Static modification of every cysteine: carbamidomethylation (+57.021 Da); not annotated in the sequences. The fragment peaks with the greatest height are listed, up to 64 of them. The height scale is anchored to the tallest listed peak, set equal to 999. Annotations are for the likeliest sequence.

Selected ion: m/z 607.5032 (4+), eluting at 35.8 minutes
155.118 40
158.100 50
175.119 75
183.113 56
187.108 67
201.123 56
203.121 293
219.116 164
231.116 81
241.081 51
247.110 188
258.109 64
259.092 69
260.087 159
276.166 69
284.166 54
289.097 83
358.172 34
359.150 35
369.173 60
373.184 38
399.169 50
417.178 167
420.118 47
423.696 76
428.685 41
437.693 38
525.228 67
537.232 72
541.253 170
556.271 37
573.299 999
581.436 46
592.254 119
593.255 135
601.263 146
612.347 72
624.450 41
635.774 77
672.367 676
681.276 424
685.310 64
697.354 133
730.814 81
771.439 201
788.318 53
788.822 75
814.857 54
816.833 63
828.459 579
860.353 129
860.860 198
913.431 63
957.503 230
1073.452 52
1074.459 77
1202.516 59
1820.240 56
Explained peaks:
y2 +HK: 284.166
y4 +PC: 541.253
y5 +R: 697.354
y7 +SE: 913.431
y8 +C: 1073.452
y8^2: 537.232
y9^2 +Q: 601.263
y10^2 +C: 681.276
y11^2 +V: 730.814
y12^2 +D: 788.318
y13^2 +G: 816.833
y14^2 +S: 860.353
b2 +M[+15.9949]V: 247.110
y9-H2O^2: 592.254
b2-CH4SO: 183.113
b4-H2O: 417.178
a2: 219.116
int SGD: 260.087
int SER: 373.184
int CSGD: 420.118
y12^2 M+1: 788.822
y14^2 M+1: 860.860
Likeliest peptide: M[+15.9949]VSTLCSGDVCQCSERPCHK 99%
Chemical formula: C93H155N31O35S5; Calculated mass: 2425.9905 Da; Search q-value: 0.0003; Source protein: Complement C4 (LOC106573398, A0ABM3EVL7); Protein positions: 1559-1578; Measured neutral mass: 2425.984 Da

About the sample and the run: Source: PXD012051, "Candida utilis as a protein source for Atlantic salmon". The sample was obtained from Salmo salar. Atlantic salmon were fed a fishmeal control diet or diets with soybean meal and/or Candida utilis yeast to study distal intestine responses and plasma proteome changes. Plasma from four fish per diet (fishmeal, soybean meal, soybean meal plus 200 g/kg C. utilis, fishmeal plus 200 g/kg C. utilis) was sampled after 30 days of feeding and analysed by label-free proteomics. Experimental condition: material: blood plasma. Proteolytic enzyme: trypsin. Spectra from Q Exactive.